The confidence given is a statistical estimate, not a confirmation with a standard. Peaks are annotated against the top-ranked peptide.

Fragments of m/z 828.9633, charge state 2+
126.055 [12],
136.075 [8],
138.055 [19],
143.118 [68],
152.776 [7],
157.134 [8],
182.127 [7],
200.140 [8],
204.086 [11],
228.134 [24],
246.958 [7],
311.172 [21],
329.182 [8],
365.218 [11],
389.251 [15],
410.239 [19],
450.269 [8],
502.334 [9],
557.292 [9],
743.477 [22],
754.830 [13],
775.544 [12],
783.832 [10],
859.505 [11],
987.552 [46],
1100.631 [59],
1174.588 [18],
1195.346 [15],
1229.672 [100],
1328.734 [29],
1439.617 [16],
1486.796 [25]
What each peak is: {"a1": 143.118, "a2": 200.140, "b2": 228.134, "b3-H2O": 311.172, "b3": 329.182, "y3": 389.251, "b4-H2O": 410.239, "y4": 502.334, "b5": 557.292, "y6": 743.477, "y8": 987.552, "y9": 1100.631, "y10": 1229.672, "y11": 1328.734}
Suggested sequence: [Carbamidomethyl]-LGTVEIEDQIIITR - 65%
Measured neutral mass: 1655.912 Da

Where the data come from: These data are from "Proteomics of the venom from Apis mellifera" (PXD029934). Sample species: Apis mellifera. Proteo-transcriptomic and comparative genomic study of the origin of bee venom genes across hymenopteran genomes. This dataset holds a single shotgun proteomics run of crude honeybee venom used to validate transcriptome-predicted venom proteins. Sample conditions: material: crude venom. Digested with trypsin. MS instrument: Q Exactive HF-X.